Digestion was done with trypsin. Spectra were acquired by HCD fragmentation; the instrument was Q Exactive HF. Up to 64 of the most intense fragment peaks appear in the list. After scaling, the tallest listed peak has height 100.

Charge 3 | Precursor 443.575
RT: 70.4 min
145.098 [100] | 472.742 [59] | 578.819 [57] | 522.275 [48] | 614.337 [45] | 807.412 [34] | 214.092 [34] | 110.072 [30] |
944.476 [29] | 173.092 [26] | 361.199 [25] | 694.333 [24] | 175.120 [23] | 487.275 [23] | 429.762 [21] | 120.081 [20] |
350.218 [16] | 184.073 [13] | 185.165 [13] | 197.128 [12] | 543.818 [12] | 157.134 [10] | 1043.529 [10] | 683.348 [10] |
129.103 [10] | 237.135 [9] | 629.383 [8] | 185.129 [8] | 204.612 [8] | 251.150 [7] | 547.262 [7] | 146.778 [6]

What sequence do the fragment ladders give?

For precursor m/z 443.575 and charge 3+: neutral mass 1327.703 Da.

y ladder as read from the C-terminus, with water plus a proton (19.018) as the base:
y1 175.120: +156.102 = R
y2 361.199: +186.079 = W
y3 547.262: +186.063 = E(+57.02)
y4 694.333: +147.071 = F
y5 807.412: +113.079 = L/I
y6 944.476: +137.064 = H
From the end of the y ladder to the whole peptide (MH+): 384.23 = residues left unassigned

Putting the steps together: <384.23>HLFE(+57.02)WR. This is not a full sequence. L is written for L/I.

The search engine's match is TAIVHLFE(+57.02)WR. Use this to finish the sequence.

Gap 384.23 -> TAIV (384.237)
The whole peptide comes to 1327.704 Da, against 1327.703 measured.

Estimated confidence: 90%
Interpreted peaks:
* 110.072 = immonium H
* 120.081 = immonium F
* 145.098 = a2
* 157.134 = int(AI-28)
* 173.092 = b2
* 175.120 = y1
* 185.129 = int(AI)
* 237.135 = int(VH)
* 251.150 = int(HL)
* 350.218 = int(IVH)
* 361.199 = y2
* 472.742 = y6^2
* 522.275 = y7^2
* 547.262 = y3
* 578.819 = y8^2
* 614.337 = y9^2
* 694.333 = y4
* 807.412 = y5
* 944.476 = y6